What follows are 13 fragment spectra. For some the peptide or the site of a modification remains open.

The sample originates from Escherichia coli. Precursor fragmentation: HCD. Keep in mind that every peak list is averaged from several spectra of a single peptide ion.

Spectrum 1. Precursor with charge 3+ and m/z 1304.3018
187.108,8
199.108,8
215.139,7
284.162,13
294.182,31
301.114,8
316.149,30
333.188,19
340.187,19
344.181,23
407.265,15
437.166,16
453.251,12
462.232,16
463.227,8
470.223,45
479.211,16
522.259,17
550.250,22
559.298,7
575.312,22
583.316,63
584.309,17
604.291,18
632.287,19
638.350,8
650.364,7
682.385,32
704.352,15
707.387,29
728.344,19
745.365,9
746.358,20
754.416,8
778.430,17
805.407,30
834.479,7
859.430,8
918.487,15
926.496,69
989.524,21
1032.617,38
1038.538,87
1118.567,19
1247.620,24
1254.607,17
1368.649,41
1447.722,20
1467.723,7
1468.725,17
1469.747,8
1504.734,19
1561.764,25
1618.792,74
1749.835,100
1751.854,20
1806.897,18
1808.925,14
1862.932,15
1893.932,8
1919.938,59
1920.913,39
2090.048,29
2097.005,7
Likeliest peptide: SDIYAPVSGEIVAVN(deam)DALSDSPELVNSEPYAGGWIFK, 90%
Mods: deamidation on N15 | Explained intensity: 35% | Source protein: Glycine cleavage system H protein (gcvH, P0A6T9) | Protein's organism: Escherichia coli
Interpreted peaks: y2 (294.182), y3 (407.265), y5 (650.364), y6 (707.387), y7 (778.430), y9 (1038.538), y11 (1254.607), y12 (1368.649), y13 (1467.723), y16 (1806.897), y17 (1893.932), b3 (316.149), b4 (479.211), b5 (550.250), a5 (522.259), int(PVS) (284.162), int(PEL) (340.187), int(PVSGE) (470.223), int(PVSGEI) (583.316), int(PYAGGW) (632.287)

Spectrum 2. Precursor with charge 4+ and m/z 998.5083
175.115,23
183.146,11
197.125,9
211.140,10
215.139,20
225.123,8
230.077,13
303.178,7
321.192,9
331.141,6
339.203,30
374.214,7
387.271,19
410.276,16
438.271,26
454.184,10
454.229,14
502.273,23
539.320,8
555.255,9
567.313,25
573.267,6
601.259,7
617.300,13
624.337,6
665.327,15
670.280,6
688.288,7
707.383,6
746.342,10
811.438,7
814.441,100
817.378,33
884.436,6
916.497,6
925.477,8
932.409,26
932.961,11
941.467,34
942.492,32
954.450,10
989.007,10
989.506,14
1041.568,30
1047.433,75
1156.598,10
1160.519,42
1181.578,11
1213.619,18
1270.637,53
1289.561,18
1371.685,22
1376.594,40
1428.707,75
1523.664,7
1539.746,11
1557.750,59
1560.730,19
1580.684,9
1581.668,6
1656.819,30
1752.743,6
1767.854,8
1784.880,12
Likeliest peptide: SAGIN(deam)AGQLRTDIN(deam)QALN(deam)RLPQVEGTGGDVQPSQDLVR, 85%
Mods: deamidation on N5, deamidation on N14 and deamidation on N18 | Explained intensity: 54% | Source protein: Chaperone protein ClpB (clpB, P63284) | Protein's organism: Escherichia coli
Interpreted peaks: y3 (387.271), y7 (814.441), y8 (942.492), y9 (1041.568), y10 (1156.598), y11 (1213.619), y12 (1270.637), y13 (1371.685), y14 (1428.707), y15 (1557.750), y16 (1656.819), y17 (1784.880), y18²⁺ (941.467), y8-NH3 (925.477), y15-H2O (1539.746), y17-NH3 (1767.854), y17-NH3²⁺ (884.436), y18-NH3²⁺ (932.961), y19-H2O²⁺ (989.007), int(LP-CO) (183.146), int(LP) (211.140), int(GGD) (230.077), int(LPQ) (339.203), int(LPQV) (438.271), int(PQVE) (454.229), y19-H2O²⁺ M+1 (989.506)

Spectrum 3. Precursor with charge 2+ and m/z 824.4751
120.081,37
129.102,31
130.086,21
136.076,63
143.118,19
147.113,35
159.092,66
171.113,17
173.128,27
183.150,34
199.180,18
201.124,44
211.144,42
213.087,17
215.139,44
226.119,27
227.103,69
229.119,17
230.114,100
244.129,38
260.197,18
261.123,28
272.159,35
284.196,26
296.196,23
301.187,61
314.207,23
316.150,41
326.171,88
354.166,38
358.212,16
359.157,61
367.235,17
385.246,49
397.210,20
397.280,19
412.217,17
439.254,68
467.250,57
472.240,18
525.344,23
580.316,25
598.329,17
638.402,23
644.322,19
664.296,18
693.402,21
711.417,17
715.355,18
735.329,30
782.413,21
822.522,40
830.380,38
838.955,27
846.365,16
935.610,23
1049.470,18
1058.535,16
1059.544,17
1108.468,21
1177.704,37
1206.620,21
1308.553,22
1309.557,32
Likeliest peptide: (ac)-SLDINQIALHQLIK, 90%
Mods: acetylation on the N-terminus | Explained intensity: 13% | Source protein: Nucleoid-associated protein YejK (yejK, P33920) | Protein's organism: Escherichia coli
Interpreted peaks: y1 (147.113), y2 (260.197), y5 (638.402), y7 (822.522), y8 (935.610), y10 (1177.704), y1-H2O (129.102), y1-NH3 (130.086), a2 (215.139)

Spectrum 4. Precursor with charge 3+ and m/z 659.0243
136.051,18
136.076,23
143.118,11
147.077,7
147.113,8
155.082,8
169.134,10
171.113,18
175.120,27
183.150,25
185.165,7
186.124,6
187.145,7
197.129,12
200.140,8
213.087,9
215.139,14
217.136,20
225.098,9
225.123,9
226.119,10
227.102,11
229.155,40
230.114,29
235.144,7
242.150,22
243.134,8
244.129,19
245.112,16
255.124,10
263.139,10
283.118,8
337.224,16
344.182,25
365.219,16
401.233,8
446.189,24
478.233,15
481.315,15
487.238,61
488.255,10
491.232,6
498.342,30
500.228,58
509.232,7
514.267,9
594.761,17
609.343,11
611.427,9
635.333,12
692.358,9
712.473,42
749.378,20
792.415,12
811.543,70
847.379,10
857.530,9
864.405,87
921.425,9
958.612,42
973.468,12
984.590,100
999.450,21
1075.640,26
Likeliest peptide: RMLSFGGDH(ox)FVTLPLLR, 99%
Mods: oxidation on H9 | Explained intensity: 37% | Source protein: Agmatinase (speB, P60651) | Protein's organism: Escherichia coli
Interpreted peaks: y1 (175.120), y4 (498.342), y5 (611.427), y6 (712.473), y7 (811.543), y8 (958.612), b3 (401.233), b5 (635.333), b6 (692.358), b7 (749.378), b8 (864.405), b9²⁺ (509.232), y4-NH3 (481.315), b8-NH3 (847.379), b9-H2O (999.450), b9-H2O²⁺ (500.228)

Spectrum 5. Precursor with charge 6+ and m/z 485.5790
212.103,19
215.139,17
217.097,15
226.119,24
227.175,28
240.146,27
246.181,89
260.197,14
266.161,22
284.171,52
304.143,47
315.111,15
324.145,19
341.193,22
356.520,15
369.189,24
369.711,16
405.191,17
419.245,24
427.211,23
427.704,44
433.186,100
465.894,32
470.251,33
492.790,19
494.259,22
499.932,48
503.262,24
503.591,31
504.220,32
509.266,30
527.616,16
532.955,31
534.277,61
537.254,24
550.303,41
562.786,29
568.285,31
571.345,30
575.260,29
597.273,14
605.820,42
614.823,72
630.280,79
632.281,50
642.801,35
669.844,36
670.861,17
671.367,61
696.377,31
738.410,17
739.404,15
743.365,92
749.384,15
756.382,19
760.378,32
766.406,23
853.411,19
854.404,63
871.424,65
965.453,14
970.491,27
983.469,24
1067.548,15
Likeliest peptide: RM(ox)EAAGKPTN(deam)KPNLVC(cam)GPVQIC(cam)WHK, 80% / RM(ox)EAAGKPTNKPN(deam)LVC(cam)GPVQIC(cam)WHK, 15%
Interpreted peaks for the first candidate: y2 (284.171), y3 (470.251), y4 (630.280), y5 (743.365), y6 (871.424), y7 (970.491), y8 (1067.548), y8²⁺ (534.277), y8³⁺ (356.520), y9²⁺ (562.786), y10²⁺ (642.801), b2 (304.143), b3 (433.186), b3²⁺ (217.097), b4 (504.220), b5 (575.260), b6 (632.281), b7 (760.378), b10²⁺ (537.254), b14³⁺ (509.266), y2-H2O (266.161), y6-NH3²⁺ (427.704), b2-CH4SO (240.146), b3-CH4SO (369.189), b6-CH4SO (568.285), b7-CH4SO (696.377), a3 (405.191), int(PN) (212.103), int(C(cam)GP) (315.111), int(WH) (324.145)

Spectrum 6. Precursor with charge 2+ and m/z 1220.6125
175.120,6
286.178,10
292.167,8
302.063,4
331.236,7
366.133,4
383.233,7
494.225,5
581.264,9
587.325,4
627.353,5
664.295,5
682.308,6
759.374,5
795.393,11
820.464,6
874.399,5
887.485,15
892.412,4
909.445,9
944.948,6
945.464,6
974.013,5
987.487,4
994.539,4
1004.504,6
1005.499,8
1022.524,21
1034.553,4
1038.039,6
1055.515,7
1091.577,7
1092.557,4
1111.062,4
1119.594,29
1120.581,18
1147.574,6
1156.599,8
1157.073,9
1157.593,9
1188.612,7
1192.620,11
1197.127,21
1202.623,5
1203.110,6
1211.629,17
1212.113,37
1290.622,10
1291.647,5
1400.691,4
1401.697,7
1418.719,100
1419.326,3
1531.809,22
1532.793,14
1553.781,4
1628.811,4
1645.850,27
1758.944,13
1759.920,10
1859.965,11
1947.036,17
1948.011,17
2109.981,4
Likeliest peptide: SDYKSTLNLPETGFPMRGDLAK, 99%
Mods: none | Explained intensity: 77% | Source protein: Isoleucine--tRNA ligase (ileS, P00956) | Protein's organism: Escherichia coli
Interpreted peaks: y3 (331.236), y8 (887.485), y9 (1034.553), y10 (1091.577), y11 (1192.620), y13 (1418.719), y14 (1531.809), y15 (1645.850), y16 (1758.944), y17 (1859.965), y18 (1947.036), y18²⁺ (974.013), y19²⁺ (1038.039), b3 (366.133), b4 (494.225), b5 (581.264), b6 (682.308), b7 (795.393), b8 (909.445), b9 (1022.524), b10 (1119.594), b14 (1553.781), b19 (2109.981), b19²⁺ (1055.515), b21²⁺ (1147.574), y13-H2O (1400.691), y13-NH3 (1401.697), y15-NH3 (1628.811), y20-NH3²⁺ (1111.062), b6-H2O (664.295), b8-NH3 (892.412), b9-H2O (1004.504), b9-NH3 (1005.499), a9 (994.539), parent-H2O²⁺ (1211.629), parent-NH3²⁺ (1212.113), int(YK) (292.167), b10 M+1 (1120.581), y14 M+1 (1532.793), y16 M+1 (1759.920), y18 M+1 (1948.011)

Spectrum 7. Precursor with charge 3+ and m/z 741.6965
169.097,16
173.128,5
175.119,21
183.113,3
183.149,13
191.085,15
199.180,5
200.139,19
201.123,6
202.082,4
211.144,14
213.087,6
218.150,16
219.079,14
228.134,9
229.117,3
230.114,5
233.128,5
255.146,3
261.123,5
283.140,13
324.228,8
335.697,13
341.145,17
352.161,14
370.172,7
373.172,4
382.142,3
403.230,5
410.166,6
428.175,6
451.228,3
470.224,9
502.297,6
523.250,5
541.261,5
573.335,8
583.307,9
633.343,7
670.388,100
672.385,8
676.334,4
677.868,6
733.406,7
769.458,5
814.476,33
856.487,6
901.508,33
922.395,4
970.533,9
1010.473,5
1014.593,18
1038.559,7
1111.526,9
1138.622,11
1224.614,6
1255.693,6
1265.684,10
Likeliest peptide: SMYPDQSLYPANSVPAVVER, 99%
Mods: none | Explained intensity: 43% | Source protein: Isocitrate lyase (aceA, P0A9G6) | Protein's organism: Escherichia coli
Interpreted peaks: y1 (175.119), y3 (403.230), y4 (502.297), y5 (573.335), y6 (670.388), y6²⁺ (335.697), y7 (769.458), y8 (856.487), y9 (970.533), y11 (1138.622), b2 (219.079), b3 (382.142), b8 (922.395), a2 (191.085), int(PAN) (283.140), int(PDQ) (341.145), int(PANS) (370.172), int(PDQS) (428.175), int(PDQSL) (541.261)

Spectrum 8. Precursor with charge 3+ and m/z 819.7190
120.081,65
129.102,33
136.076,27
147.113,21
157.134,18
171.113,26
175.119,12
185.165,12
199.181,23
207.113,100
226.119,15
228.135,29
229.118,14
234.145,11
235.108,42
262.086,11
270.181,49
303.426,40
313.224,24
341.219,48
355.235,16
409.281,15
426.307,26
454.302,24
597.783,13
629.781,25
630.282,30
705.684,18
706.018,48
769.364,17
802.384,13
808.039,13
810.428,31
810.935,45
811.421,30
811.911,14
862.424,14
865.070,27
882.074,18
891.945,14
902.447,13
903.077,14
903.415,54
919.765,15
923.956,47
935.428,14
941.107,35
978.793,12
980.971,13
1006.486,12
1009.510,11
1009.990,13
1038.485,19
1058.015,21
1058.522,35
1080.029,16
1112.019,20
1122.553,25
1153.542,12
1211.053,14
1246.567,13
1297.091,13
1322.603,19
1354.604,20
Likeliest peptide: SFFDNPQM(ox)ALAKDNEQDMIVK, 70% / SFFDNPQMALAKDNEQDM(ox)IVK, 20%
Source protein: LPS-assembly lipoprotein LptE (lptE, P0ADC1) | Protein's organism: Escherichia coli
Interpreted peaks for the first candidate: y1 (147.113), y7 (862.424), y16²⁺ (923.956), y17²⁺ (980.971), y18²⁺ (1038.485), y19²⁺ (1112.019), b2 (235.108), y1-H2O (129.102), y14-H2O²⁺ (802.384), y16-CH4SO²⁺ (891.945), y18-CH4SO²⁺ (1006.486), y19-CH4SO²⁺ (1080.029), a2 (207.113), int(LAK) (313.224), Imm-F (120.081)

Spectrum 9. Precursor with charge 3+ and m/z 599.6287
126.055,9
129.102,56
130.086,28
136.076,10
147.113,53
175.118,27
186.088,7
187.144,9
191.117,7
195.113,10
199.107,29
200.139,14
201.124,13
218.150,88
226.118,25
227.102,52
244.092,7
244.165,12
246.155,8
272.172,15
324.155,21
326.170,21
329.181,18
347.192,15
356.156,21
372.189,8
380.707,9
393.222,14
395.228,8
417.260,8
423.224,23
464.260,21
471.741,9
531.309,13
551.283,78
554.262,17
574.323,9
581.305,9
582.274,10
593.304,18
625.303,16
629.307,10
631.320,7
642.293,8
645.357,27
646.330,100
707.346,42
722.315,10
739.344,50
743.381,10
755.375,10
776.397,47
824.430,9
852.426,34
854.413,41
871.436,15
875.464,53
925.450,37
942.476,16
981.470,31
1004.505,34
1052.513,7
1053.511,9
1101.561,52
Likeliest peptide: RFLNDPQAFN(deam)EAFAR, 95%
Mods: deamidation on N10 | Explained intensity: 24% | Source protein: Catalase-peroxidase (katG, P13029) | Protein's organism: Escherichia coli
Interpreted peaks: y1 (175.118), y2 (246.155), y3 (393.222), y4 (464.260), y5 (593.304), b3 (417.260), b4 (531.309), b5 (646.330), b6 (743.381), b6²⁺ (372.189), b7 (871.436), b8 (942.476), b8²⁺ (471.741), b5-NH3 (629.307), b7-NH3 (854.413), b8-NH3 (925.450)

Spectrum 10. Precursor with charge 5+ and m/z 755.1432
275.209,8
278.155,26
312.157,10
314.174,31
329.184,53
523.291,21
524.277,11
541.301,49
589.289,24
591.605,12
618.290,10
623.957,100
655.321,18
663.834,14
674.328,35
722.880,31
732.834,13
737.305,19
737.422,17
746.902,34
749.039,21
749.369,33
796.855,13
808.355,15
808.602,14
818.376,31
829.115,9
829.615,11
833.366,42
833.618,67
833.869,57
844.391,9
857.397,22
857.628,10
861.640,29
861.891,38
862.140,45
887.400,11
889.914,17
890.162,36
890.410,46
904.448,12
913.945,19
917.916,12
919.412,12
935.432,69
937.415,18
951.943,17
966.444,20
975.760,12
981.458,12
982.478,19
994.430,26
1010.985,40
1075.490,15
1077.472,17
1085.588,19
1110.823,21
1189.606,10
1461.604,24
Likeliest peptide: SQLITSYSHSKDYNYDPHYGRYDSSATLDEMK, 90%
Mods: none | Explained intensity: 26% | Source protein: Vitamin B12 transporter BtuB (btuB, P06129) | Protein's organism: Escherichia coli
Interpreted peaks: y2 (278.155), y9 (981.458), y14²⁺ (818.376), y15³⁺ (591.605), y16²⁺ (935.432), y16³⁺ (623.957), y28³⁺ (1110.823), b3 (329.184), b12²⁺ (674.328), b16²⁺ (951.943), y5-NH3 (618.290), b3-NH3 (312.157)

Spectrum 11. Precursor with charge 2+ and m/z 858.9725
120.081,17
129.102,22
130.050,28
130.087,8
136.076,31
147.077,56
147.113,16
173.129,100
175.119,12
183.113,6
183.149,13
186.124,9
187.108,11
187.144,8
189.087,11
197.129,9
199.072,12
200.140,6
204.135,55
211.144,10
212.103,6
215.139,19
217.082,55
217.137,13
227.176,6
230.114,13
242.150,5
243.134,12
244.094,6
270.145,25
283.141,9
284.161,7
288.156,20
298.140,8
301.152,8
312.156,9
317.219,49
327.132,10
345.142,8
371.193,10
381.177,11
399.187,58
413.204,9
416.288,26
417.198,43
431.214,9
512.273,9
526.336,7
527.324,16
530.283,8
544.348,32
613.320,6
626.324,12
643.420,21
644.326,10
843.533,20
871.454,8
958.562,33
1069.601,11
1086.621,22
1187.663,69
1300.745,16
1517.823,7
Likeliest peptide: SISEITQDSLVQVLGK, 99%
Mods: none | Explained intensity: 74%
Interpreted peaks: y1 (147.113), y2 (204.135), y3 (317.219), y4 (416.288), y5 (544.348), y6 (643.420), y8 (843.533), y9 (958.562), y10 (1086.621), y11 (1187.663), y12 (1300.745), b3 (288.156), b4 (417.198), b5 (530.283), y1-H2O (129.102), y1-NH3 (130.087), y2-H2O (186.124), y2-NH3 (187.108), y5-NH3 (527.324), y10-NH3 (1069.601), b2-H2O (183.113), b3-H2O (270.145), b4-H2O (399.187), b5-H2O (512.273), b6-H2O (613.320), a2 (173.129), int(IT-CO) (187.144), int(SE-CO) (189.087), int(IT-H2O) (197.129), int(SE-H2O) (199.072), int(TQ-H2O) (212.103), int(IT) (215.139), int(SE) (217.082), int(TQ) (230.114), int(EI) (243.134), int(QD) (244.094), int(TQD-H2O) (327.132), int(TQD) (345.142), int(SEIT) (431.214)

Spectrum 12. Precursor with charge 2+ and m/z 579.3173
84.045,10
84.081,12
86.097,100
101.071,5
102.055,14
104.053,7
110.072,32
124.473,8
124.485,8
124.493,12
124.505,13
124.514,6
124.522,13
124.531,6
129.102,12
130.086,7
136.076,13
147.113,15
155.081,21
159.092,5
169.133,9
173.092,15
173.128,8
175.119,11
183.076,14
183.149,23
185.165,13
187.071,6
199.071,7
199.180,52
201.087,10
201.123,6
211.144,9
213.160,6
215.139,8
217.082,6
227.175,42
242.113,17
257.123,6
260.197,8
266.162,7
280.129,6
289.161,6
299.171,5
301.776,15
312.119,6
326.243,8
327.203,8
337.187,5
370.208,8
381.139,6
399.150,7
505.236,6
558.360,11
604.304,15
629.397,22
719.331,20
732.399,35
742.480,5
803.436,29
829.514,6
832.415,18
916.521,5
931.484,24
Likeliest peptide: SGPLAGNALTTR, 90%
Mods: none | Explained intensity: 24%
Interpreted peaks: y1 (175.119), y7 (732.399), y8 (803.436), y9 (916.521), b3 (242.113), b4-H2O (337.187), int(NAL) (299.171), Imm-L/I (86.097)

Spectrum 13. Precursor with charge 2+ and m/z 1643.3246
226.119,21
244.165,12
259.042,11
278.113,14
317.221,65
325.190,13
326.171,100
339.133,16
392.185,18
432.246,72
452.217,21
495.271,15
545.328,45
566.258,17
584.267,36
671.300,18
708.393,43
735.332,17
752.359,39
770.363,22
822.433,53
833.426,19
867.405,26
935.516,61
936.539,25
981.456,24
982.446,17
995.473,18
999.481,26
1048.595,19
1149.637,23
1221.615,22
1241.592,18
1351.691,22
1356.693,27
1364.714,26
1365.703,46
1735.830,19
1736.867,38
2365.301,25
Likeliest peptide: SGNPLDSVTQMGAQVSHGQLETILNYIDIGK, 90%
Mods: none | Explained intensity: 69% | Source protein: Aldehyde dehydrogenase B (aldB, P37685) | Protein's organism: Escherichia coli
Interpreted peaks: y3 (317.221), y4 (432.246), y5 (545.328), y6 (708.393), y7 (822.433), y8 (935.516), y9 (1048.595), y10 (1149.637), y25²⁺ (1351.691), b6 (584.267), b7 (671.300), b8 (770.363), b10 (999.481), b4-NH3 (339.133), b5-NH3 (452.217), b6-H2O (566.258), b8-H2O (752.359), b10-H2O (981.456), b10-NH3 (982.446), b20-H2O²⁺ (995.473), int(NY) (278.113), int(NPL) (325.190), int(PLD) (326.171), int(YID) (392.185)